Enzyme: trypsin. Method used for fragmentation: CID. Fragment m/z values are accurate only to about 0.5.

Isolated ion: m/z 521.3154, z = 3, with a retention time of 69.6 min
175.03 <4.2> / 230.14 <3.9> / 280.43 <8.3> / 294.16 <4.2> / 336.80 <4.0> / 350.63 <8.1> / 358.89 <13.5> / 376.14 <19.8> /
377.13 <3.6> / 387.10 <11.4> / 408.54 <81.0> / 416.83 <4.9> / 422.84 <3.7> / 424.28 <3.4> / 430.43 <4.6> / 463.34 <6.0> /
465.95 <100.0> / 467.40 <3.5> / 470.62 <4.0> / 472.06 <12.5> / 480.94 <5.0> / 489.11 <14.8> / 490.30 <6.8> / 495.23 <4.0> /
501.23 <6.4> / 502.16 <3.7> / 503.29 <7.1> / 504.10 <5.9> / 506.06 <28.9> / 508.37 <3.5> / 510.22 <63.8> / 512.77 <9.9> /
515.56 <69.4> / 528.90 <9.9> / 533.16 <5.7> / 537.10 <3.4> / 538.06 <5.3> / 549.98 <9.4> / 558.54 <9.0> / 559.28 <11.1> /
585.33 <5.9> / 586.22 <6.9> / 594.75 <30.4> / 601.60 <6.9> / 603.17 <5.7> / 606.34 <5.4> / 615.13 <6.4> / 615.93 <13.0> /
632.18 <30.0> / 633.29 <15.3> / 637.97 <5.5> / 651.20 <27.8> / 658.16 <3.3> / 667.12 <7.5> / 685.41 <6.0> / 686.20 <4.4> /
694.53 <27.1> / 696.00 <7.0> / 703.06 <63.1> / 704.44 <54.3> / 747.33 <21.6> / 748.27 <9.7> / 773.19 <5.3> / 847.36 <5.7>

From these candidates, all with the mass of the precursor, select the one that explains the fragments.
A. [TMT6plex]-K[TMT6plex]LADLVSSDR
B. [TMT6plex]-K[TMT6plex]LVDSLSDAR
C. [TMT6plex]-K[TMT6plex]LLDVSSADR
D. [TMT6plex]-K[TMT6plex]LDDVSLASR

It is D, [TMT6plex]-K[TMT6plex]LDDVSLASR.

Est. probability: 99%
Peak identities:
175.03	y1
350.63	b2^2
408.54	b3^2
465.95	b4^2
533.16	y5
549.98	b6-H2O^2
559.28	b6^2 or a1
632.18	y6
633.29	y6 M+1
651.20	b8^2
694.53	b9^2
747.33	y7
748.27	y7 M+1